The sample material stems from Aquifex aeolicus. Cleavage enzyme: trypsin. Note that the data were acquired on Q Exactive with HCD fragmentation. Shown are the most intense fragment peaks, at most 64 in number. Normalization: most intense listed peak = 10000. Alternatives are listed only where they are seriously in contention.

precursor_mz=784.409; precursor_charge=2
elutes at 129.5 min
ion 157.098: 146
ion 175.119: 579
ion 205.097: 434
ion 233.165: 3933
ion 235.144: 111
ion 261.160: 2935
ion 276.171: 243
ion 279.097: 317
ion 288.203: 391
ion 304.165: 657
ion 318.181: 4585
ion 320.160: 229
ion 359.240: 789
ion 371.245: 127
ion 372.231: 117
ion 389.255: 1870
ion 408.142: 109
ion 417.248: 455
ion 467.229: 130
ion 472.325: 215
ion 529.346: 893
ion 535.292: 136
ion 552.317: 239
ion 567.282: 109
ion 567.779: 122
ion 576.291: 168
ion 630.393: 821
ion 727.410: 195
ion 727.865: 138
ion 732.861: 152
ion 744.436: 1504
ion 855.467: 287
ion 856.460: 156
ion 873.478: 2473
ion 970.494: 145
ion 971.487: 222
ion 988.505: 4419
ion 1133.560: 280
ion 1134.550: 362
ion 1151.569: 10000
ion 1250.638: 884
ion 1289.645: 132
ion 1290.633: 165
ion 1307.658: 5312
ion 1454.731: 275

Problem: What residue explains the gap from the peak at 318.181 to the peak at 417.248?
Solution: The residue matching the gap of 99.067 is valine (V), residue mass 99.068.

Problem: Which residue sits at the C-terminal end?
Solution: It is arginine (R).

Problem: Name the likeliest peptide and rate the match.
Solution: {"LFGVYDENTGLALR": "secure, 99%"}

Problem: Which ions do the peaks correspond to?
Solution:
- 175.119: y1
- 288.203: y2
- 359.240: y3
- 472.325: y4
- 529.346: y5
- 630.393: y6
- 744.436: y7
- 873.478: y8
- 988.505: y9
- 1151.569: y10
- 576.291: y10++
- 1250.638: y11
- 1307.658: y12
- 1454.731: y13
- 727.865: y13++
- 261.160: b2
- 318.181: b3
- 417.248: b4
- 727.410: y7-NH3
- 855.467: y8-H2O
- 856.460: y8-NH3
- 970.494: y9-H2O
- 971.487: y9-NH3
- 1133.560: y10-H2O
- 1134.550: y10-NH3
- 567.282: y10-H2O++
- 567.779: y10-NH3++
- 1289.645: y12-H2O
- 1290.633: y12-NH3
- 233.165: a2
- 389.255: a4
- 157.098: internal GV
- 205.097: internal FG
- 279.097: internal YD
- 304.165: internal FGV
- 320.160: internal GVY
- 408.142: internal YDE
- 467.229: internal FGVY

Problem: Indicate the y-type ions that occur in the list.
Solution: y1, y2, y3, y4, y5, y6, y7, y8, y9, y10, y11, y12 and y13.

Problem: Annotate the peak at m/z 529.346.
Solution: m/z: 529.346 | Ion: y5 | Description: the last 5 residues (GLALR), charge 1+